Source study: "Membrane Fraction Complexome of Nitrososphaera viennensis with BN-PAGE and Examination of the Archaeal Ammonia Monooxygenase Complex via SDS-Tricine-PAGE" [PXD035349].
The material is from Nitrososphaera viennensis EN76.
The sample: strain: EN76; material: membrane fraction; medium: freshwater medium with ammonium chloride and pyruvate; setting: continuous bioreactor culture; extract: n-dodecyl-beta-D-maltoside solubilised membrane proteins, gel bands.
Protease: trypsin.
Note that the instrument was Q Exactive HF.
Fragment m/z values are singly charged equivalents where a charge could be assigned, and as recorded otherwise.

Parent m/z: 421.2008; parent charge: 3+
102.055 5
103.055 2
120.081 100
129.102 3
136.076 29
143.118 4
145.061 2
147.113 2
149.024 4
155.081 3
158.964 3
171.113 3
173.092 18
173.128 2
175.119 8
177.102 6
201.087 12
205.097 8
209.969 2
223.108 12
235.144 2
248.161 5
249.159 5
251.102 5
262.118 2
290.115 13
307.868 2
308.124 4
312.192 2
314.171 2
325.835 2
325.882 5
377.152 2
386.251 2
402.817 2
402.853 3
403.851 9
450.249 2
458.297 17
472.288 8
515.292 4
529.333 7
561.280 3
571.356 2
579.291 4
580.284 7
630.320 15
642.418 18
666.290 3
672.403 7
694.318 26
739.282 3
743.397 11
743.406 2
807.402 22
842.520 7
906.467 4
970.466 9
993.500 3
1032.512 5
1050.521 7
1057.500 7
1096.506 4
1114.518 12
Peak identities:
175.119: y1
450.249: y3
579.291: y4
694.318: y5
807.402: y6
970.466: y7
1057.500: y8
1114.518: y9
205.097: b2
386.251: y3-CH4SO
515.292: y4-CH4SO
561.280: y4-H2O
630.320: y5-CH4SO
743.406: y6-CH4SO
906.467: y7-CH4SO
993.500: y8-CH4SO
1050.521: y9-CH4SO
1096.506: y9-H2O
177.102: a2
145.061: int. GS
223.108: int. SY-CO
251.102: int. SY
290.115: int. GSY-H2O
308.124: int. GSY
102.055: immonium E
120.081: immonium F
136.076: immonium Y
Ranked matches:
1. FGSYLDEM[Oxidation]KR | 99%
Mods: oxidation on M8
Formula: C55H84N14O18S
Calculated mass: 1260.5809 Da
Share of listed intensity explained: 62%
Backbone bonds with an ion: 8 of 9
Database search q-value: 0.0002
From protein: Uncharacterized protein (NVIE_017410, A0A060HKK3)
Taxon: Nitrososphaera viennensis
Observed mass: 1260.581 Da
Order not shown by the fragments: M8-K9